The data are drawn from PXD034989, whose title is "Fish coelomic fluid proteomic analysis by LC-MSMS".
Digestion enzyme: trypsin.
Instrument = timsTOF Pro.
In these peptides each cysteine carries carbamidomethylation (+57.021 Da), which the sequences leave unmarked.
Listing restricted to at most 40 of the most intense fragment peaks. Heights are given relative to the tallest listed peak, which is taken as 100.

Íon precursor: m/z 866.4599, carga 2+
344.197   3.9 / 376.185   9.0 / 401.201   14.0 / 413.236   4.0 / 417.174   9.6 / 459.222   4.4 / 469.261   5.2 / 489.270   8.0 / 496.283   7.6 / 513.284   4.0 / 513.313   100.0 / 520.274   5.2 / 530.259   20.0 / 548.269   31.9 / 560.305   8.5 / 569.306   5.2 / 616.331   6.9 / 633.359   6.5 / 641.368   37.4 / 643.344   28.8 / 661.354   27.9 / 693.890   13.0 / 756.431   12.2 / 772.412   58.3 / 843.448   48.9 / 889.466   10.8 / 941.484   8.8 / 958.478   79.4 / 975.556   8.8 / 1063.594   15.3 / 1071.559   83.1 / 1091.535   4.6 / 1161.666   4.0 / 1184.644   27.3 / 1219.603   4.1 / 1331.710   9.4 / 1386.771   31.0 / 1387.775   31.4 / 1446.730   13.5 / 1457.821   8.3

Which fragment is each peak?
513.313 = y4+; 641.368 = y5+; 772.412 = y6+; 843.448 = y7+; 958.478 = y8+; 1071.559 = y9+; 1184.644 = y10+; 1331.710 = y11+; 1446.730 = y12+; 401.201 = b4+; 548.269 = b5+; 661.354 = b6+; 889.466 = b8+; 1091.535 = b10+; 1219.603 = b11+; 496.283 = y4-NH3+; 530.259 = b5-H2O+; 643.344 = b6-H2O+; 756.431 = b7-H2O+; 520.274 = a5+; 633.359 = a6+; 376.185 = int(IDF); 413.236 = int(LLDA); 489.270 = int(IDFL)

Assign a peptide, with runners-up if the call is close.
  TAIDFLLDAMQPQIR (confident, 99%)

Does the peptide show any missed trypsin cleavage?
Missed sites: 0.

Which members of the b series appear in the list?
b4, b5, b6, b8, b10 and b11.